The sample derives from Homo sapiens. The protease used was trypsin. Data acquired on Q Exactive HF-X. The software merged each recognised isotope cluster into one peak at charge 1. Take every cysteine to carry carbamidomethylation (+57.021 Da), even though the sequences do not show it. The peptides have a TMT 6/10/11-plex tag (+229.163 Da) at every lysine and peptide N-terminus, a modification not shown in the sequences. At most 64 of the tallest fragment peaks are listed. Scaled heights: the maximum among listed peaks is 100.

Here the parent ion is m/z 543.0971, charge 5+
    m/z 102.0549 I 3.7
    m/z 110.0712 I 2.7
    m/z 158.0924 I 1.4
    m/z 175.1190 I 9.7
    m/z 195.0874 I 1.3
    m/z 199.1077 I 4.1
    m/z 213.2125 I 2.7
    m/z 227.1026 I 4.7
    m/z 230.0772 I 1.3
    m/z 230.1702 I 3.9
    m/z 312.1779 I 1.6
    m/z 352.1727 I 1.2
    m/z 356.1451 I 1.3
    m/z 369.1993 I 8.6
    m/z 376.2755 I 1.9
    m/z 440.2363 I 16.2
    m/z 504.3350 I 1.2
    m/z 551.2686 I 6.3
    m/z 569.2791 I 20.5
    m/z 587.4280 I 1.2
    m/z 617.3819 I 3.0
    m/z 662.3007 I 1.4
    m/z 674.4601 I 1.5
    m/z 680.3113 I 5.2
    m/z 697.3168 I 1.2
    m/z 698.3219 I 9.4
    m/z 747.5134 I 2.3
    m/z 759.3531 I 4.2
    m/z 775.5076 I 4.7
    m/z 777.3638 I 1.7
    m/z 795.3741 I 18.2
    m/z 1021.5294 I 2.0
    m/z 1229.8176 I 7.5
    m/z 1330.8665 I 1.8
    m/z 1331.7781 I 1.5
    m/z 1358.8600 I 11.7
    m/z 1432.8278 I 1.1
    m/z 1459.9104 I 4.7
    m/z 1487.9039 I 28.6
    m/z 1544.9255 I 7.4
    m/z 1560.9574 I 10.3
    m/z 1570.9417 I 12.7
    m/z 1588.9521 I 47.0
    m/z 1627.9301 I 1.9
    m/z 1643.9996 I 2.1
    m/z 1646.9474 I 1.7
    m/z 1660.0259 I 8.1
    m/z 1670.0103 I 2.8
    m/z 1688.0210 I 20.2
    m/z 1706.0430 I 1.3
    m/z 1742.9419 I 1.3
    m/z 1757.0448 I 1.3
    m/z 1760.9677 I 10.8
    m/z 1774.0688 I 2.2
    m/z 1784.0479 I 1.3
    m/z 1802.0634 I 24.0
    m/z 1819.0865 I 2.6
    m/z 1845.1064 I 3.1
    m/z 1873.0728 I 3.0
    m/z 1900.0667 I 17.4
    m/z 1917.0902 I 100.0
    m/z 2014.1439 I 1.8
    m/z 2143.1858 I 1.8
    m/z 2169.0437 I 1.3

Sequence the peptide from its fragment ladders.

The neutral mass of the precursor (m/z 543.0971, 5+) is 2710.449 Da.

y series, reading in from the C-terminus, initial value water plus a proton (19.018):
y1 175.1190: +156.1012 = R
y2 312.1779: +137.0589 = H
y3 369.1993: +57.0214 = G
y4 440.2363: +71.0370 = A
y5 569.2791: +129.0428 = E
y6 698.3219: +129.0428 = E
y7 795.3741: +97.0522 = P
Gap from the last y ion to MH+: 1916.08 = a gap that this step does not resolve

Reading from the N-terminal end, the b series starts at a proton (1.007):
b1 587.4280: +586.4207 = K(+229.16) with the terminal +229.16
b2 674.4601: +87.0321 = S
b3 775.5076: +101.0475 = T
b5 1229.8176: +454.3100 = a mass that would fit K(+229.16) + P
b6 1358.8600: +129.0424 = E
b7 1487.9039: +129.0439 = E
b8 1588.9521: +101.0482 = T
b9 1688.0210: +99.0689 = V
b10 1802.0634: +114.0424 = N
b11 1917.0902: +115.0268 = D
b12 2014.1439: +97.0537 = P
b13 2143.1858: +129.0419 = E

Together the steps give KST[gap 454.3100]EETVNDPEEAGHR, with each open stretch written as its mass.

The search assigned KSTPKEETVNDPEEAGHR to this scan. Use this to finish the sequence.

454.3100 Da is PK(tmt), whose residues add up to 454.311.
Whole peptide: calculated 2710.449 Da, measured 2710.449.

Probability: 0.99
Fragment assignments:
mz,ion
175.1190,y1
312.1779,y2
369.1993,y3
440.2363,y4
569.2791,y5
698.3219,y6
795.3741,y7
587.4280,b1
674.4601,b2
775.5076,b3
1229.8176,b5
1358.8600,b6
1487.9039,b7
1588.9521,b8
1688.0210,b9
1802.0634,b10
1917.0902,b11
2014.1439,b12
2143.1858,b13
158.0924,y1-17
352.1727,y3-17
551.2686,y5-18
680.3113,y6-18
777.3638,y7-18
1570.9417,b8-18
1670.0103,b9-18
1784.0479,b10-18
1900.0667,b11-17
747.5134,a3
1330.8665,a6
1459.9104,a7
1560.9574,a8
1660.0259,a9
1774.0688,a10
195.0874,internal GH
199.1077,internal TP
227.1026,internal PE
230.0772,internal ND
356.1451,internal PEE
102.0549,Imm-E
110.0712,Imm-H
230.1702,whole tag